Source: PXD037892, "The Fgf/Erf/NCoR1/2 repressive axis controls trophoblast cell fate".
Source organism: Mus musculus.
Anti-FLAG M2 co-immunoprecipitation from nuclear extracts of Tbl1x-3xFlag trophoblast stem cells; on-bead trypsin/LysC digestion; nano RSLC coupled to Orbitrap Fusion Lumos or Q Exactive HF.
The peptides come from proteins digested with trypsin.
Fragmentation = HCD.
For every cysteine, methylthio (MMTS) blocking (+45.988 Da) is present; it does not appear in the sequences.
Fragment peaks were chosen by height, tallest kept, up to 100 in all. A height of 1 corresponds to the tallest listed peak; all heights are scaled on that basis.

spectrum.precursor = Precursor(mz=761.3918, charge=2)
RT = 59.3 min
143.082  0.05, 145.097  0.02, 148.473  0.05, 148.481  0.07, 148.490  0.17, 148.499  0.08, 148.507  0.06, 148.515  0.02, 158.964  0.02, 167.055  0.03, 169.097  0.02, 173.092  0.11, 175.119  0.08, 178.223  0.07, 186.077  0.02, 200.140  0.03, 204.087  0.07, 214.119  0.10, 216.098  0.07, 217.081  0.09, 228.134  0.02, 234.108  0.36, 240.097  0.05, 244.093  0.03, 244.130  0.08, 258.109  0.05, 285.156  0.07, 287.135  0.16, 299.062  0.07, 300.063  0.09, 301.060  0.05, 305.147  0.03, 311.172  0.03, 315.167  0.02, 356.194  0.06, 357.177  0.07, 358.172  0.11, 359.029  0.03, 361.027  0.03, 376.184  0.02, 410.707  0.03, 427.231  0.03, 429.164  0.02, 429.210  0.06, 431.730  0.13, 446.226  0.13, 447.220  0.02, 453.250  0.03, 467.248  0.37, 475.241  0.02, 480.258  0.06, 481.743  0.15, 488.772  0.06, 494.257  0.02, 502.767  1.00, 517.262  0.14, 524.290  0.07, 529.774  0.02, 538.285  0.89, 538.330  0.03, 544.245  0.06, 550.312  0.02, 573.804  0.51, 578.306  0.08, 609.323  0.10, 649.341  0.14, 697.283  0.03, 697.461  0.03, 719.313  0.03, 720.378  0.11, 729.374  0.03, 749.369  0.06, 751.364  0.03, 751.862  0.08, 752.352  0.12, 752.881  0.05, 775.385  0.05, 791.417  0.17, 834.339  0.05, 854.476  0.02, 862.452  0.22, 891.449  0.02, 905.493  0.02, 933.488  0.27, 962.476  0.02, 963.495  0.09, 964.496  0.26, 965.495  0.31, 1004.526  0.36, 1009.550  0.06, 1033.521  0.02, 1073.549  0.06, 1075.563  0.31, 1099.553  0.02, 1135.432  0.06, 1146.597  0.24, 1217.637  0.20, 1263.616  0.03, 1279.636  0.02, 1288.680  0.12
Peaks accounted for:
143.082 internal AA
145.097 internal AT-CO
173.092 internal AT
214.119 internal AAA
216.098 y2-H2O
217.081 y2-NH3
234.108 y2
244.130 internal AAT
285.156 internal AAAA
287.135 y3-H2O
305.147 y3
315.167 internal AAAT
358.172 y4-H2O
376.184 y4
429.210 y5-H2O
431.730 b9 2+
447.220 y5
467.248 b10 2+
494.257 b11-NH3 2+
502.767 b11 2+
529.774 b12-NH3 2+
538.285 b12 2+
550.312 a5
573.804 b13 2+
578.306 b5
609.323 b14 2+
649.341 b6
720.378 b7
752.881 prec-NH3 2+
791.417 b8
862.452 b9
905.493 a10
933.488 b10
1004.526 b11
1075.563 b12
1146.597 b13
1217.637 b14
1288.680 b15
Peptide call: LAQQHAAAAAAAAAATN, probability 99%
Modifications: none | Chemical formula: C63H104N22O22 | Backbone bonds with an ion: 11 of 16 | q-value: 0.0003 | Organism: Mus musculus | Observed mass: 1520.769 Da